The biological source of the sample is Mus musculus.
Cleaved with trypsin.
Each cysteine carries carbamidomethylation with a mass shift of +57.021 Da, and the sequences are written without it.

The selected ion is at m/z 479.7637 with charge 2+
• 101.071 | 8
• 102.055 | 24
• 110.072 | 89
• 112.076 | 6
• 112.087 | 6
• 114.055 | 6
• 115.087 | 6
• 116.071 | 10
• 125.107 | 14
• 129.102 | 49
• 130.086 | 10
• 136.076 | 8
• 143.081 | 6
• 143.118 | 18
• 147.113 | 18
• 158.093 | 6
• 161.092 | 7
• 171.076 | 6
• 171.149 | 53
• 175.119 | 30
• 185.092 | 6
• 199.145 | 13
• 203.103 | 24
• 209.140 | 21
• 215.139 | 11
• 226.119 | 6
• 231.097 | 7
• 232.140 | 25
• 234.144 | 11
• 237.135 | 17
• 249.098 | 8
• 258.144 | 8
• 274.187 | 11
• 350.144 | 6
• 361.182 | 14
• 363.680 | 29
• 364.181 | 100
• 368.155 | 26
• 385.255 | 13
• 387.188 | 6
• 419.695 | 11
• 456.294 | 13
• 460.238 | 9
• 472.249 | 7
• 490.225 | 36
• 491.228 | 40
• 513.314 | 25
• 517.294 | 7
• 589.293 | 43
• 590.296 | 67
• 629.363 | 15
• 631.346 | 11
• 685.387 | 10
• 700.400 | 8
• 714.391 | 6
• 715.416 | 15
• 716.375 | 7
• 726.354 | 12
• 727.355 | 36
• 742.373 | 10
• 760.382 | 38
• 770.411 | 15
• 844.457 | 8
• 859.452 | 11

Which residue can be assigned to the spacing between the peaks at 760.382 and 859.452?
For a gap of 99.070, the match is valine (V), with residue mass 99.068.

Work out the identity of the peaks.
- 101.07: immonium Q
- 102.06: immonium E
- 129.10: y1-18
- 130.09: y1-17
- 147.11: y1
- 171.15: a2
- 199.15: b2
- 258.14: y2-18
- 387.19: y3-17
- 517.29: y4
- 631.35: y5
- 742.37: y6-18
- 760.38: y6
- 859.45: y7

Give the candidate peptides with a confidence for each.
VVENLQEK
Conf.: very strong

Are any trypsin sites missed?
There are none.